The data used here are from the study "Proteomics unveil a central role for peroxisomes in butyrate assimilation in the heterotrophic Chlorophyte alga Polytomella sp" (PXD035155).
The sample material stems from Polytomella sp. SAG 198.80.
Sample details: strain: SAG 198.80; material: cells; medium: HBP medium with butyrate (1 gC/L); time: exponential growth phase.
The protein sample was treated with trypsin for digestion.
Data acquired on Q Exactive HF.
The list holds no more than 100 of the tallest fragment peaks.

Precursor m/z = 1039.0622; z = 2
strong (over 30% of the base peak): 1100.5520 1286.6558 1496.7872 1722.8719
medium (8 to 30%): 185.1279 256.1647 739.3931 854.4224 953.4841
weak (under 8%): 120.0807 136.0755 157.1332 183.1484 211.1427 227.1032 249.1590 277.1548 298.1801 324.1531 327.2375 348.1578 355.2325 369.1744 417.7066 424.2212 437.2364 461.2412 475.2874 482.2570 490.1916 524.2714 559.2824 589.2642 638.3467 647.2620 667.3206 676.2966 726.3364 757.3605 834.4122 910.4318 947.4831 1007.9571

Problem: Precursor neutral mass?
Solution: 2076.110 Da, where the mass equals 2 times (m/z − 1.00728).

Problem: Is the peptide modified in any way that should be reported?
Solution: No, nothing to report.

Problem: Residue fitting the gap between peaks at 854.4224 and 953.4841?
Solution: The gap equals 99.0617 and corresponds to valine (V), which has a residue mass of 99.0684.

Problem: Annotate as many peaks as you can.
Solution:
120.0807  imm(F)
136.0755  imm(Y)
157.1332  a2
183.1484  internal PL-CO
185.1279  b2
211.1427  internal PL
227.1032  internal PE
256.1647  b3
324.1531  internal PEP
327.2375  a4
355.2325  b4
437.2364  internal PEPL
475.2874  y5
524.2714  internal PEPLS
638.3467  y6
739.3931  y7
854.4224  y8
953.4841  y9
1100.5520  y10
1286.6558  y12
1496.7872  y14
1722.8719  y16

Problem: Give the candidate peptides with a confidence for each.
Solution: AIAVPEPLSVFVDTYGTGIK
Estimated probability: 99%